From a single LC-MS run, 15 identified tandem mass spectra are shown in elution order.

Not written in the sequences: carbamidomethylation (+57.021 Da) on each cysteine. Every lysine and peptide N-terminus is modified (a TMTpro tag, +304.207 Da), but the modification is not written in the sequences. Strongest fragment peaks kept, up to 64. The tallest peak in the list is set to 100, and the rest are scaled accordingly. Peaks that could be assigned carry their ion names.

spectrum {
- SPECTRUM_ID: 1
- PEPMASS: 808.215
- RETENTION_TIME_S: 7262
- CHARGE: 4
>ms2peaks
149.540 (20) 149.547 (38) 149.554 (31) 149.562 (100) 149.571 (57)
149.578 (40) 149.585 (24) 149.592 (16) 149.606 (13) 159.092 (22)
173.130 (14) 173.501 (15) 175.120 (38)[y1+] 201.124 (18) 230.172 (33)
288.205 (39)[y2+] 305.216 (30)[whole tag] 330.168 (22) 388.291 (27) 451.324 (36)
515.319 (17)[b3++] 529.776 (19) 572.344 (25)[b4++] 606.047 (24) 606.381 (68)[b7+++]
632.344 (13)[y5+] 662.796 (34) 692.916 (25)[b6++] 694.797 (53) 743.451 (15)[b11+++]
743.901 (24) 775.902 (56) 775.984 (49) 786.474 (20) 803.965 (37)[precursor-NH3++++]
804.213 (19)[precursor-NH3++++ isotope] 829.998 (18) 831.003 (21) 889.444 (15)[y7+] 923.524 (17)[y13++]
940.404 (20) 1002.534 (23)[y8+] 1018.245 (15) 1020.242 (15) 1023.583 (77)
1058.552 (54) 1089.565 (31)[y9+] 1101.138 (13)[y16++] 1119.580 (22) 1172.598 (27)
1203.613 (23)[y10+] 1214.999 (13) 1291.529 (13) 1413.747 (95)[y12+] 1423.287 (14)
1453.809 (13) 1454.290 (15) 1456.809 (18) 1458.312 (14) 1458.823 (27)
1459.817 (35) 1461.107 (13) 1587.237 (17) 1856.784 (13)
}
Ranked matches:
#1 KYENIQKPLNSIQENTELR - 99%
Modifications: only the fixed ones; Protein's organism: Mus musculus

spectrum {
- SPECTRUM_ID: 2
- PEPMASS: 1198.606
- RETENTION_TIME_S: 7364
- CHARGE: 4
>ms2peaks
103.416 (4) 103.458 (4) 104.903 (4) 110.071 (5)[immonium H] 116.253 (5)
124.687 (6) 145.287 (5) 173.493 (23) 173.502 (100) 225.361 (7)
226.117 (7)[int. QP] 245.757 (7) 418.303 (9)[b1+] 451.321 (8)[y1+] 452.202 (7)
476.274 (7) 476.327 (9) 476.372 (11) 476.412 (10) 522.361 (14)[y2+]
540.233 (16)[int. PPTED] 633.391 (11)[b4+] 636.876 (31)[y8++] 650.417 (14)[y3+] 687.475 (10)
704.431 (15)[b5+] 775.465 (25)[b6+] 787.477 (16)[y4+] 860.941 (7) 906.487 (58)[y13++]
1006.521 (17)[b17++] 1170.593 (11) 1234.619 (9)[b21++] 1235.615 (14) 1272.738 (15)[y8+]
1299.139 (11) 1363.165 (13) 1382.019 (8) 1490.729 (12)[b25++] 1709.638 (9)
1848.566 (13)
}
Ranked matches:
#1 LSAGAAPSEESPERPVEPTEEQQQQPPTEDPQFLHQAK - 90%
Modifications: only the fixed ones; Protein's organism: Mus musculus

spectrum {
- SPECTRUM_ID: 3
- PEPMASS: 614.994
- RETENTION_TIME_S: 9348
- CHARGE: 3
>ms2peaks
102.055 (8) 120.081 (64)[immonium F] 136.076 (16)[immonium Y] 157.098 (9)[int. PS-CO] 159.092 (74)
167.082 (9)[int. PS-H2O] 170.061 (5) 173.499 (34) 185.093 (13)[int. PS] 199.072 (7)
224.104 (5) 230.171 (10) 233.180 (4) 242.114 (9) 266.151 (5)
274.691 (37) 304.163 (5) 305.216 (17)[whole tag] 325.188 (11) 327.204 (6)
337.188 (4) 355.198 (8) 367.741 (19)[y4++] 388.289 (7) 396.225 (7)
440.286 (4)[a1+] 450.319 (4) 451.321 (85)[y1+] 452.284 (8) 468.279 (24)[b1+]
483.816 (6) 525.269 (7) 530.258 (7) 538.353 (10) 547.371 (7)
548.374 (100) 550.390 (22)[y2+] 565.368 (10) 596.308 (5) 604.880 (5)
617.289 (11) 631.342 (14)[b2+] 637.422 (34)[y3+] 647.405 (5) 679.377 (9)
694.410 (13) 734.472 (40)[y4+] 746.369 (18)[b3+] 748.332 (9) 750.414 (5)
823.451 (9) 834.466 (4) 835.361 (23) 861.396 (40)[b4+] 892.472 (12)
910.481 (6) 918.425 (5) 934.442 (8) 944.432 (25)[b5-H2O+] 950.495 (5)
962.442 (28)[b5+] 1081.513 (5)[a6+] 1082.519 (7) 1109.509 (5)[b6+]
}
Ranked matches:
#1 YYDDTFPSVK - 99%
Modifications: only the fixed ones; Protein's organism: Mus musculus

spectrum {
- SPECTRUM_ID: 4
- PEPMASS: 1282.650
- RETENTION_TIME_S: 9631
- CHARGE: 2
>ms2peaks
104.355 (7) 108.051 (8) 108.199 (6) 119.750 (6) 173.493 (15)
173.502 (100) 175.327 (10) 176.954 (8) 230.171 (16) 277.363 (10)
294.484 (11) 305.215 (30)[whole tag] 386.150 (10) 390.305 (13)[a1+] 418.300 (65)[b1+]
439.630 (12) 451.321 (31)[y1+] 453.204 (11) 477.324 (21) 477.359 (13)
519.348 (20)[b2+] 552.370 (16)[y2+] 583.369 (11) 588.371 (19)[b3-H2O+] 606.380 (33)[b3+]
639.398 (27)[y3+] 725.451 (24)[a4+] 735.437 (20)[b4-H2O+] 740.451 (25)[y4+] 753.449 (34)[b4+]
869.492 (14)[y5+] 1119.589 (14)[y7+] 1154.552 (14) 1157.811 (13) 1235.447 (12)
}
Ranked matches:
#1 ITSFPESESYSYETSTK - 99%
Modifications: only the fixed ones; Protein's organism: Mus musculus

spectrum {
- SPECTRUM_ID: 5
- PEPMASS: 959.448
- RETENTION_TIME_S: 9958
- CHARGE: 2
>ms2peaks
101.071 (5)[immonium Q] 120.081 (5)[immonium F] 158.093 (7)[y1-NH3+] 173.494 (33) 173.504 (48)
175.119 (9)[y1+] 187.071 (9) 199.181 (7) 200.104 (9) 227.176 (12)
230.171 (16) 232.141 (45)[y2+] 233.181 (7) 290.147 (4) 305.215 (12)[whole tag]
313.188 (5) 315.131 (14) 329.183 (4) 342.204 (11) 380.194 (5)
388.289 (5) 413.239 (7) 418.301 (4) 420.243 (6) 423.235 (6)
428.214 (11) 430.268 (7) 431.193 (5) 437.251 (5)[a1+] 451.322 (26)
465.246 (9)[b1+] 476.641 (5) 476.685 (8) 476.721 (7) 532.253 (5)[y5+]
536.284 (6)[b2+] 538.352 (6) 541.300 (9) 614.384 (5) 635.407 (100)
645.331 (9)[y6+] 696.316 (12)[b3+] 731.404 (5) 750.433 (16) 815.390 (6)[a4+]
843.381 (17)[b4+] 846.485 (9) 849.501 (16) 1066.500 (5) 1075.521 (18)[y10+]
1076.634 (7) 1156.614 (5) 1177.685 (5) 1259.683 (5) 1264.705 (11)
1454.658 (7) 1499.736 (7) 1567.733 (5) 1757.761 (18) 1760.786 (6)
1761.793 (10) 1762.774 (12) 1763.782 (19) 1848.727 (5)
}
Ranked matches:
#1 CACFPGFELQGDGR - 99%
Modifications: only the fixed ones; Protein's organism: Mus musculus

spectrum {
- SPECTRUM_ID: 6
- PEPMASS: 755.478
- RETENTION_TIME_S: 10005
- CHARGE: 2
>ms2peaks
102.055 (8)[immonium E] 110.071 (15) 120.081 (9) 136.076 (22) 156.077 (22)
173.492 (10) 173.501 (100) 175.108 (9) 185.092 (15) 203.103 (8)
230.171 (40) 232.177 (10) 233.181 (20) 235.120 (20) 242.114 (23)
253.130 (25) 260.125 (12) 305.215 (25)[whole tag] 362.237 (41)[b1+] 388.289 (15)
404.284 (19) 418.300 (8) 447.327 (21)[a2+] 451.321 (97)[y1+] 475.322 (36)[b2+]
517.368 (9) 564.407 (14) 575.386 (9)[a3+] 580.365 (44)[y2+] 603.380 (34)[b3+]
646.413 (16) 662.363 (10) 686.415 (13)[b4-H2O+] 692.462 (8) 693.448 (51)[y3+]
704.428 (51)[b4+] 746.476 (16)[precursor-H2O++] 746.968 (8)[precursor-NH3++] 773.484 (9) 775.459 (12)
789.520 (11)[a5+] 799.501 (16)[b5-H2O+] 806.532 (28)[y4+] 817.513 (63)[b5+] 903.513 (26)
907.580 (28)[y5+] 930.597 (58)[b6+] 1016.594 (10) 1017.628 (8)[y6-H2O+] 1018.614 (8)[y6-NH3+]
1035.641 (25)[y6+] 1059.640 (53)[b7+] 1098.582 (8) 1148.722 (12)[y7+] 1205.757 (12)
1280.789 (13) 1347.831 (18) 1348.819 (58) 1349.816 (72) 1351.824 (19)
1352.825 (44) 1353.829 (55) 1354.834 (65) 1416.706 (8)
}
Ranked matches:
#1 GIQTLLEK - 99%
Modifications: only the fixed ones; Protein's organism: Mus musculus

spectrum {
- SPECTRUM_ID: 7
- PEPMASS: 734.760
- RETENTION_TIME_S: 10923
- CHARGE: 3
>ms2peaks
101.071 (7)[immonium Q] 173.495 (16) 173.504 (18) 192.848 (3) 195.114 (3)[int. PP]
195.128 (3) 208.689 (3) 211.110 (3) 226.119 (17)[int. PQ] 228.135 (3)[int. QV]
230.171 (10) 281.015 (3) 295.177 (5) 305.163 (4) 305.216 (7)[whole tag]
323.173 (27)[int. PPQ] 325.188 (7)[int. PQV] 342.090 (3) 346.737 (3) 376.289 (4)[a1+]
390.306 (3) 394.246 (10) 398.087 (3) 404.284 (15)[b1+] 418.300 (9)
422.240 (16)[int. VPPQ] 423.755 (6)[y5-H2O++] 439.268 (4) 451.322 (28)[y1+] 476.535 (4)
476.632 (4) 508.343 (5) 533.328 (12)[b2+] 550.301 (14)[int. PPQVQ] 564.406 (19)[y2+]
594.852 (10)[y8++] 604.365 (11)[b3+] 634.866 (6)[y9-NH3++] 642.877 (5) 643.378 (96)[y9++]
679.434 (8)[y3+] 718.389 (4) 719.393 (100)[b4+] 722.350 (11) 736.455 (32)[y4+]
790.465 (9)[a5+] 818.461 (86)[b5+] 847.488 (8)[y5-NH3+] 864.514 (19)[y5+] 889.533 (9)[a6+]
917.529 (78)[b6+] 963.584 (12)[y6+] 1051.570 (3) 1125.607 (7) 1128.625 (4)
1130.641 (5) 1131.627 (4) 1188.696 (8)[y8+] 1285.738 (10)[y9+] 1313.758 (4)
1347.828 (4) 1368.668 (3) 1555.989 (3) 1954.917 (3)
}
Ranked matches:
#1 VEADVVPPQVQGDLK - 99%
Modifications: only the fixed ones; Protein's organism: Mus musculus

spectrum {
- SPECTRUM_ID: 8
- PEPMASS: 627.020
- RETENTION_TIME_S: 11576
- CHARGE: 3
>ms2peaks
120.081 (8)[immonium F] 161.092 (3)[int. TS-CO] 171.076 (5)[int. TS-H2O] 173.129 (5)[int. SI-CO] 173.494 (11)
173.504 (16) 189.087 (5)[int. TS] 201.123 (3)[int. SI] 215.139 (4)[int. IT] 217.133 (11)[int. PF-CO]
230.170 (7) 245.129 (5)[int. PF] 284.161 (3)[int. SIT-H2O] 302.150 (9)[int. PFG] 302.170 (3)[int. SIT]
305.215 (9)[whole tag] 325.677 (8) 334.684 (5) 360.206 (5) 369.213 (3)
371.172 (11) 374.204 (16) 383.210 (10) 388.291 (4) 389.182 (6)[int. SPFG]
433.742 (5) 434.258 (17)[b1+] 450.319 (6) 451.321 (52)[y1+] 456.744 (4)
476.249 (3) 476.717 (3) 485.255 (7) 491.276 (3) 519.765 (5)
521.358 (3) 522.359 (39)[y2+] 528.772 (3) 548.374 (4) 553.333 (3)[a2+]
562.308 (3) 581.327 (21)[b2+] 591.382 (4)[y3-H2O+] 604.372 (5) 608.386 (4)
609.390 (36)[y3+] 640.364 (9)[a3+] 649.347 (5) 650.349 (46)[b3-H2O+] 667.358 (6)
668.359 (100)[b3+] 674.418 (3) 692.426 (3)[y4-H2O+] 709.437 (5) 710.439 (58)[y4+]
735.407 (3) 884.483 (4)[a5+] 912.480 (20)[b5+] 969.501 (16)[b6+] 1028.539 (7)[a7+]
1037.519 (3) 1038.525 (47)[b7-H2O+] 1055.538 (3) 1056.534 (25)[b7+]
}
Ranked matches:
#1 EFSPFGSITSAK - 99%
Modifications: only the fixed ones; Protein's organism: Mus musculus

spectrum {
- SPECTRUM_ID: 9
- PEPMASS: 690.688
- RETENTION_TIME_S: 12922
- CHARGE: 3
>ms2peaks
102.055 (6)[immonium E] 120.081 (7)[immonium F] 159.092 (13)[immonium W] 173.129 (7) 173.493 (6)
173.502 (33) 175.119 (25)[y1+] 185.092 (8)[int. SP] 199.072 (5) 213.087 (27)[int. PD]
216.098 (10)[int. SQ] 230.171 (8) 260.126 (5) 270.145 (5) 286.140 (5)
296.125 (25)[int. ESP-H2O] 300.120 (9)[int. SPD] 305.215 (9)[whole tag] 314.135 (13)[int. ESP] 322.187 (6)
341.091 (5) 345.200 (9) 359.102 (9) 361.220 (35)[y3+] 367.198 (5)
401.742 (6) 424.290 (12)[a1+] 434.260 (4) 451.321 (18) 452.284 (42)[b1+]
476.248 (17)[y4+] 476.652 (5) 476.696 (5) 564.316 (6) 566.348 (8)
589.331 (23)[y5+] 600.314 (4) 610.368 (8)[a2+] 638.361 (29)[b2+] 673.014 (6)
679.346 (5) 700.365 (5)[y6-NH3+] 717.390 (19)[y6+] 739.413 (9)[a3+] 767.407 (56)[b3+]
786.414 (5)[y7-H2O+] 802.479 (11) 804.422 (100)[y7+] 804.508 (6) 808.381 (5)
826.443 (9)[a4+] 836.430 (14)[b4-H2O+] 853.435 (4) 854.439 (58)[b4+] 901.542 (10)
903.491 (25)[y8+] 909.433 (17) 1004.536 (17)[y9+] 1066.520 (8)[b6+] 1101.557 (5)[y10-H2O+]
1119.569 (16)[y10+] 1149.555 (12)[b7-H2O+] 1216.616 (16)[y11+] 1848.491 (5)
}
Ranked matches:
#1 FWESPDTVSQLDSVR - 99%
Modifications: only the fixed ones; Protein's organism: Mus musculus

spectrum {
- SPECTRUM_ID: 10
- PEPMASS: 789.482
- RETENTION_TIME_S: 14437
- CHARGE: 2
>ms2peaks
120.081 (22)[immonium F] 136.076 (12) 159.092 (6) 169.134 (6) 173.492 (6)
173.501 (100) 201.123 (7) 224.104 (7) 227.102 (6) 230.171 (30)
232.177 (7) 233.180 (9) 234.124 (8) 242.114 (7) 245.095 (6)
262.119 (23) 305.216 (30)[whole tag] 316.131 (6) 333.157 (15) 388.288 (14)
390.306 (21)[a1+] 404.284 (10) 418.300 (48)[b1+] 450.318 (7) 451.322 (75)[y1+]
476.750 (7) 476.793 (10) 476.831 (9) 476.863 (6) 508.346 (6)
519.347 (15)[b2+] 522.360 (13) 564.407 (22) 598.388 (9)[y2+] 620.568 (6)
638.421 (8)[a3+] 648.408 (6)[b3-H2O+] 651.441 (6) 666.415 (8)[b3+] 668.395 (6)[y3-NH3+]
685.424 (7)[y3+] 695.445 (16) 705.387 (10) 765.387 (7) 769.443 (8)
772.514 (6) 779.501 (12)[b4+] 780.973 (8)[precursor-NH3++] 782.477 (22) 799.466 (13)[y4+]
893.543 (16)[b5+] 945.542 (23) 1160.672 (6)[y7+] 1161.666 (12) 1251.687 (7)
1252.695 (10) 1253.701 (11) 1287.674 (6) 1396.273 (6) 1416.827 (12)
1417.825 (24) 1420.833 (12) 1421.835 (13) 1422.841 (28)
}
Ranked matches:
#1 LTFLNSFK - 99%
Modifications: only the fixed ones

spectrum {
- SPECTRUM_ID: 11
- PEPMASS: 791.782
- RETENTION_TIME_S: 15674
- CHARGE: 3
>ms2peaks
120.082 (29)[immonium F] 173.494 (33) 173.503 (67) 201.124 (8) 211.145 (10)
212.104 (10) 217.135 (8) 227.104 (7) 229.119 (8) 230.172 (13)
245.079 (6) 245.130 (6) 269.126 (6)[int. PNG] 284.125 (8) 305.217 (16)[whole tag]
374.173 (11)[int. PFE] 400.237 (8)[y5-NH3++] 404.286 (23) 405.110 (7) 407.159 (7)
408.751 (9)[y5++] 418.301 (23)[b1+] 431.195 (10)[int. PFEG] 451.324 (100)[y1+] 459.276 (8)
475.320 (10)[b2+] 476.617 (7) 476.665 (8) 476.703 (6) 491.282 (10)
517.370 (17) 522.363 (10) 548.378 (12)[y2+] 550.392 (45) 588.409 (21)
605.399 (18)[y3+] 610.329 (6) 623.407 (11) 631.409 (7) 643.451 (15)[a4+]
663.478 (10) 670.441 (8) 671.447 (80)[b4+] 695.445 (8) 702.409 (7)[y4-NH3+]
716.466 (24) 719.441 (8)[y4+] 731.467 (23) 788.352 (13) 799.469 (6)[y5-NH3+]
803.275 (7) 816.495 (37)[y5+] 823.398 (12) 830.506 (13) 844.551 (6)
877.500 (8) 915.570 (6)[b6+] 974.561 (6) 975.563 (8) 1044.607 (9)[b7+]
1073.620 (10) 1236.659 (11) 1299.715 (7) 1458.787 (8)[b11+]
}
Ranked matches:
#1 LGPVPFEGLEDVPNGPK - 99%
Modifications: only the fixed ones; Protein's organism: Mus musculus

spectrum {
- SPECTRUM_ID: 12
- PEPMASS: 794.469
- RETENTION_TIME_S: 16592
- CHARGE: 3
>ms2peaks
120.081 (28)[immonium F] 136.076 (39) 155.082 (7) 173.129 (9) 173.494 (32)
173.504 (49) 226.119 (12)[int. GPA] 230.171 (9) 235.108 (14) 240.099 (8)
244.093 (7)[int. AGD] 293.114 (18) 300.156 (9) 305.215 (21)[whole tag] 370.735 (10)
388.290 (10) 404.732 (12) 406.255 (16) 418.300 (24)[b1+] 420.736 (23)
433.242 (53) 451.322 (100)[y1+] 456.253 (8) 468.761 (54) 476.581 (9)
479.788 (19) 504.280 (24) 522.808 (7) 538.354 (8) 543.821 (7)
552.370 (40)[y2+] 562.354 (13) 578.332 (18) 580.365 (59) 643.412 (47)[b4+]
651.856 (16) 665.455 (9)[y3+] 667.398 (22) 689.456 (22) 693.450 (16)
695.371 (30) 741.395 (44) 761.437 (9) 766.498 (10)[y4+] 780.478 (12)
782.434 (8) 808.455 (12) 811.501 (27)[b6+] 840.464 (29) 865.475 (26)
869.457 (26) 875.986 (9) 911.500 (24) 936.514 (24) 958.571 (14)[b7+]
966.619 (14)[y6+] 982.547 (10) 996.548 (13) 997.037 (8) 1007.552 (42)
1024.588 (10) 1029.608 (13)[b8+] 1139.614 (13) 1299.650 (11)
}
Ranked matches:
#1 IGPAPAFAGDTISLTITK - 99%
Modifications: only the fixed ones; Protein's organism: Mus musculus
Probably mixed in: FQDLGAAYEVLSDSEK, 3+, precursor 794.09. Ions: y2+ 580.365, y3+ 667.398, b3+ 695.371, b4+ 808.455, b5+ 865.475, y5+ 869.457, b6+ 936.514, y6+ 982.547, b7+ 1007.552, b9+ 1299.650

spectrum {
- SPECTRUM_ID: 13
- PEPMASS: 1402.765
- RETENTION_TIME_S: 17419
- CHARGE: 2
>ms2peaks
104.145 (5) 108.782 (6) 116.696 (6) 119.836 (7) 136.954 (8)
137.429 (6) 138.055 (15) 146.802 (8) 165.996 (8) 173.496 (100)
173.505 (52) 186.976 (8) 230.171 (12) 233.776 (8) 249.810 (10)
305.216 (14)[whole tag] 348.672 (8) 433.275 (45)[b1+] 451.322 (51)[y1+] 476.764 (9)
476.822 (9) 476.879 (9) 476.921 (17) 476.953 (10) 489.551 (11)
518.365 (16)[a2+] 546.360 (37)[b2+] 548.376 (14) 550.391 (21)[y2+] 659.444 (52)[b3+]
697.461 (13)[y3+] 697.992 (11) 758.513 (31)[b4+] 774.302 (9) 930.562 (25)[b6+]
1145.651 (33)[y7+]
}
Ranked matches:
#1 QILVGDIGDTVEDPYTSFVK - 90%
Modifications: only the fixed ones; Protein's organism: Mus musculus

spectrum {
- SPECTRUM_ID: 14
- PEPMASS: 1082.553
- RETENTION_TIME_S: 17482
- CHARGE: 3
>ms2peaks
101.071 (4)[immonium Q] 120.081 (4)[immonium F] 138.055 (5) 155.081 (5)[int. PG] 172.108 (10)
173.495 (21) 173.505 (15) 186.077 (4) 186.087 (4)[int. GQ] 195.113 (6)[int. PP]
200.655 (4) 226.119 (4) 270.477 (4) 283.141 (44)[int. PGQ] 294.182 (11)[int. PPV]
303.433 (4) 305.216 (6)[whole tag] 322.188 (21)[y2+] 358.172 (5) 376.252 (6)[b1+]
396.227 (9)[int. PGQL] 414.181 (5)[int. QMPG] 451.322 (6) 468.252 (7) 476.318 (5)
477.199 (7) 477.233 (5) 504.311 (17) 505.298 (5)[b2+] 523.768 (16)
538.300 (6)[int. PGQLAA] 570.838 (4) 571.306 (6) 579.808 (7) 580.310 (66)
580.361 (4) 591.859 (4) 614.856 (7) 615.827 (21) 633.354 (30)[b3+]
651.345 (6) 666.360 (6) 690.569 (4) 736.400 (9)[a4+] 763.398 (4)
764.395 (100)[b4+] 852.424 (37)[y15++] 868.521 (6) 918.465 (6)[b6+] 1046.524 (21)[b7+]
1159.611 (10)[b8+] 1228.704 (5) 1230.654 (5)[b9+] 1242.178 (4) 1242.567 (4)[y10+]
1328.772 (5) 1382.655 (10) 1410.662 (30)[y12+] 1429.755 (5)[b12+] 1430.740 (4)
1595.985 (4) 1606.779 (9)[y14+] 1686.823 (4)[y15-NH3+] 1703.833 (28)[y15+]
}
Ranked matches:
#1 AEQMPGQLAAAGLPPVPANSFQLESDFR - 99%
Modifications: only the fixed ones; Protein's organism: Mus musculus

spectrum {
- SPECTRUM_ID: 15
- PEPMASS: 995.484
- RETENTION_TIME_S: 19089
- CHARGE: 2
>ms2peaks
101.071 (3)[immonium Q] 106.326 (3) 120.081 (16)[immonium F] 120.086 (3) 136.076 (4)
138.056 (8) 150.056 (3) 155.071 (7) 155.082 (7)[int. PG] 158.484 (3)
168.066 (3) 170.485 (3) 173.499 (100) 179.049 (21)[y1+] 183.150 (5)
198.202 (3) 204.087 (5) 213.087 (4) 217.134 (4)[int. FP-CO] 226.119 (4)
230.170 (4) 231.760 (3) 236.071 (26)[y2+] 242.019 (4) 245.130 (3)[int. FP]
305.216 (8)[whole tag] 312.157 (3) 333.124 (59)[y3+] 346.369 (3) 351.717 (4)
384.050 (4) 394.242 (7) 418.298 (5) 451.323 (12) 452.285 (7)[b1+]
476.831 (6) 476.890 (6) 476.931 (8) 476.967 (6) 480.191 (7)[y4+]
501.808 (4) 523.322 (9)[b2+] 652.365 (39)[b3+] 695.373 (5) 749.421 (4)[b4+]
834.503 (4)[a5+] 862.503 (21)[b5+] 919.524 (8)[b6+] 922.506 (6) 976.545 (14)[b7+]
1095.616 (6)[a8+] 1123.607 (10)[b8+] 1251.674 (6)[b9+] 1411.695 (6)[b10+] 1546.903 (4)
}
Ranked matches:
#1 FAEPIGGFQCVFPGC - 99%
Modifications: only the fixed ones; Protein's organism: Mus musculus

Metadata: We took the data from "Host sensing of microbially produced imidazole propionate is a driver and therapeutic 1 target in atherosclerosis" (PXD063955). organism=Mus musculus. Protein digestion was performed with trypsin. The spectra come from Orbitrap Fusion, and fragmentation was by HCD.